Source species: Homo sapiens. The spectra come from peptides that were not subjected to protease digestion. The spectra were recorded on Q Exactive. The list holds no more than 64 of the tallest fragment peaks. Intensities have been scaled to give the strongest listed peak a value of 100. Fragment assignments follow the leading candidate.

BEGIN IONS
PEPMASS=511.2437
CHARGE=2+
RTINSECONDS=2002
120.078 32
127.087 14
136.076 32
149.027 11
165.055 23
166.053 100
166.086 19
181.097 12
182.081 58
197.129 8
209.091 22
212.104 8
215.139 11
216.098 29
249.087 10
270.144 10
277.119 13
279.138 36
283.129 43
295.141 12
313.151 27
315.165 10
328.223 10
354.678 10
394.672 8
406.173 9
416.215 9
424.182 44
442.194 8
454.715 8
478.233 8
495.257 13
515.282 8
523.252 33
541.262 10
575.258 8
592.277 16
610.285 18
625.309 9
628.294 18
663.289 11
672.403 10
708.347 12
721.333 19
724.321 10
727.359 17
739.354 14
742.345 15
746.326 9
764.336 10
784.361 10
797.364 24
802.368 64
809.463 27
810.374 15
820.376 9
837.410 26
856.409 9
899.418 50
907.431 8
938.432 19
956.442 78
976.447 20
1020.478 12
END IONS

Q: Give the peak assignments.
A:
y1 +Y	182.08
y2 +T	283.13
y7	810.37
y8 +P	907.43
b2 +NP	212.10
b6	592.28
b7 +F	739.35
b6-NH3	575.26
b7-H2O	721.33
F immonium	120.08
Y immonium	136.08

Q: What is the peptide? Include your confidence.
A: NPAAHTFTY
Probability: 99%